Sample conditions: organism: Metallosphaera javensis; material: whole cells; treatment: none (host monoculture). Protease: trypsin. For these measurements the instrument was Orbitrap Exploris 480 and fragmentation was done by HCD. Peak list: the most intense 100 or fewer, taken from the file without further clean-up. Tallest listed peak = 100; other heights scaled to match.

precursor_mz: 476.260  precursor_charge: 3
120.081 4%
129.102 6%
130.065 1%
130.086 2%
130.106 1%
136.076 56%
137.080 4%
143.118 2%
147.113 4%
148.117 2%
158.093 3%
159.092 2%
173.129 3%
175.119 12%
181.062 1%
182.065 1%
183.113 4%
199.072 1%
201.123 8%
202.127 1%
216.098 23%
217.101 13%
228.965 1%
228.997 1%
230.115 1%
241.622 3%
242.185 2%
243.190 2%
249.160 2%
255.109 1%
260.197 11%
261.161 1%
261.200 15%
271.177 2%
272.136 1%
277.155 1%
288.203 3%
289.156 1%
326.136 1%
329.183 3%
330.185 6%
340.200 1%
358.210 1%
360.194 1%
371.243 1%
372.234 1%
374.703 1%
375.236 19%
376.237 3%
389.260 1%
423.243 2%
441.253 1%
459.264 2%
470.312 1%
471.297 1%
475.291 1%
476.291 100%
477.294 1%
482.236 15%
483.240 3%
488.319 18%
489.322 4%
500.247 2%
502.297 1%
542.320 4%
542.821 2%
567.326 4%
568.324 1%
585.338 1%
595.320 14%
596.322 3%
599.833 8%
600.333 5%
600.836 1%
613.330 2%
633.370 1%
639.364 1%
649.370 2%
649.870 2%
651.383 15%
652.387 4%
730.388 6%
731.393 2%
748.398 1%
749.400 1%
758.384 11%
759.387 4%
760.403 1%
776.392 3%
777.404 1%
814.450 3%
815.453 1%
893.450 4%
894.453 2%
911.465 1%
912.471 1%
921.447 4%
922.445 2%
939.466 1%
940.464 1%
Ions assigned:
175.119  y1
288.203  y2
375.236  y3
488.319  y4
651.383  y5
814.450  y6
542.320  y8(2+)
599.833  y9(2+)
649.370  y10(2+)
500.247  b4
613.330  b5
776.392  b6
939.466  b7
158.093  y1-NH3
271.177  y2-NH3
358.210  y3-NH3
470.312  y4-H2O
471.297  y4-NH3
633.370  y5-H2O
326.136  b3-H2O
482.236  b4-H2O
241.622  b4-H2O(2+)
595.320  b5-H2O
758.384  b6-H2O
921.447  b7-H2O
201.123  a2
585.338  a5
748.398  a6
911.465  a7
249.160  internal LY-CO
272.136  internal DR
277.155  internal LY
596.322  internal RLYY
136.076  Imm-Y
137.080  Imm-Y 13C
202.127  a2 13C
376.237  y3 13C
483.240  b4-H2O 13C
489.322  y4 13C
542.821  y8(2+) 13C
600.333  y9(2+) 13C
600.836  y9(2+) 13C2
649.870  y10(2+) 13C
652.387  y5 13C
749.400  a6 13C
759.387  b6-H2O 13C
815.453  y6 13C
912.471  a7 13C
922.445  b7-H2O 13C
940.464  b7 13C
Candidate: EVDRLYYLSLR, very strong
Mods: none; Chemical formula: C65H103N17O19; Monoisotopic mass: 1425.7616 Da; Share of listed intensity explained: 51%; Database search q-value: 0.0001; Neutral mass: 1425.758 Da; Residues whose order the peaks leave open: none